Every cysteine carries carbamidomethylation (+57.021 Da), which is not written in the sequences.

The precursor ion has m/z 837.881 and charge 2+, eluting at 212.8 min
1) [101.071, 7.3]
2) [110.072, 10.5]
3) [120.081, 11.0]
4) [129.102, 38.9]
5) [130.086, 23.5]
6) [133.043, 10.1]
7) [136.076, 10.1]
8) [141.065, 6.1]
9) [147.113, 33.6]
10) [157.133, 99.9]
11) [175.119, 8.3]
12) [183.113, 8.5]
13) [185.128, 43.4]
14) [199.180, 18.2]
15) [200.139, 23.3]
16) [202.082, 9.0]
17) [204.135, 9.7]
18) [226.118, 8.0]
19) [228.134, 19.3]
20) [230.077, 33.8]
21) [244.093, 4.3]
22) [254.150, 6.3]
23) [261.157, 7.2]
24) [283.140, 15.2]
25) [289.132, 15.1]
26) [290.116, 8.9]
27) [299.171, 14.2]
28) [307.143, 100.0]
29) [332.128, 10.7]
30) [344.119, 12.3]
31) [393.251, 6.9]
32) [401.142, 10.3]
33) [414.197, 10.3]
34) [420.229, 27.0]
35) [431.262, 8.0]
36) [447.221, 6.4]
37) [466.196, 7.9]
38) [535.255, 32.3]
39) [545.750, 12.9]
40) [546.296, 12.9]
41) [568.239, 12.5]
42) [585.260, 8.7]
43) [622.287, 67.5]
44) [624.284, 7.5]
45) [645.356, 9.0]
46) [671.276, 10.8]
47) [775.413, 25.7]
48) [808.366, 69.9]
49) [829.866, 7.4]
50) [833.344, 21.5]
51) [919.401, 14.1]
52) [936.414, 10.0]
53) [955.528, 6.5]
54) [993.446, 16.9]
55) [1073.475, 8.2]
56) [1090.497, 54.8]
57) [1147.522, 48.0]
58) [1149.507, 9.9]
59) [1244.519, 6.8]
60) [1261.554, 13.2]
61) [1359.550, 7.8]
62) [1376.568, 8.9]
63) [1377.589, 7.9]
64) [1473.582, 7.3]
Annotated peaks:
mz,ion
101.071,imm Q
129.102,y1-H2O
130.086,y1-NH3
133.043,imm C(cam)
147.113,y1
157.133,a2
185.128,b2
200.139,int. IN-CO
202.082,int. ND-CO
228.134,int. IN
230.077,int. ND
283.140,int. PGQ
289.132,y2-H2O
290.116,y2-NH3
299.171,b3
307.143,y2
344.119,int. NDN
401.142,int. NDNG
414.197,b4
420.229,y3
535.255,y4
545.750,y9++
568.239,b6-NH3
585.260,b6
622.287,y5
671.276,int. PGQWSD
808.366,y6
919.401,y7-NH3
936.414,y7
993.446,y8
1073.475,y9-NH3
1090.497,y9
1147.522,y10
1261.554,y11
1359.550,y12-NH3
Matches:
1. AINDNGPGQWSDICK (99%)
Mods: only the fixed ones; Chemical formula: C70H107N21O25S; Species: Homo sapiens; Observed mass: 1673.747 Da; Order taken from the database: A1-I2

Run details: The specimen is from Homo sapiens. Sample details: material: ejaculated spermatozoa. Enzymatic digestion was performed using trypsin. The method of fragmentation was HCD.